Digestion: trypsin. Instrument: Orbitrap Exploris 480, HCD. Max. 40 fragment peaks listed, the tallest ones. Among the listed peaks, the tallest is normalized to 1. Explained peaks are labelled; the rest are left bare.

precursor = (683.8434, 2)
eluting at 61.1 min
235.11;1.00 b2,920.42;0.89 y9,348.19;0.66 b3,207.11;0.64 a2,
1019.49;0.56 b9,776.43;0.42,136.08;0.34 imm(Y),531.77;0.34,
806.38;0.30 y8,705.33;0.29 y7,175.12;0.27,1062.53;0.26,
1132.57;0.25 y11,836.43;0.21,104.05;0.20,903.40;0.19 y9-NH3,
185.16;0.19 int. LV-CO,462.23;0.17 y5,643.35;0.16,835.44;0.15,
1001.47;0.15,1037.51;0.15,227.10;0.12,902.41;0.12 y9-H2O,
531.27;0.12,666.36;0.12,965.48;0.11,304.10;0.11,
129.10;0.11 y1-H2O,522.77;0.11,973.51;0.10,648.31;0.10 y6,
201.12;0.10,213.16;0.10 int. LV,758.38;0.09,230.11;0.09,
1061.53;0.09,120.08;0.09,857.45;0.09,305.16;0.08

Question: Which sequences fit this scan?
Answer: AYLVNTGWNGSGK
Chance of being right: 99%
Alternative assignments: nothing close

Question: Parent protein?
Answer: Phosphoenolpyruvate carboxykinase (ATP) (pckA, A6LFQ4, Parabacteroides distasonis), residues 431 to 443 (not unique: other genes encoding it, 2).

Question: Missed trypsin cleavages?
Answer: No missed sites.

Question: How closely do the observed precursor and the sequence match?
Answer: A theoretical m/z of 683.8411 puts the error at +3.3 ppm.

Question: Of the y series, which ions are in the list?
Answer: y5, y6, y7, y8, y9 and y11.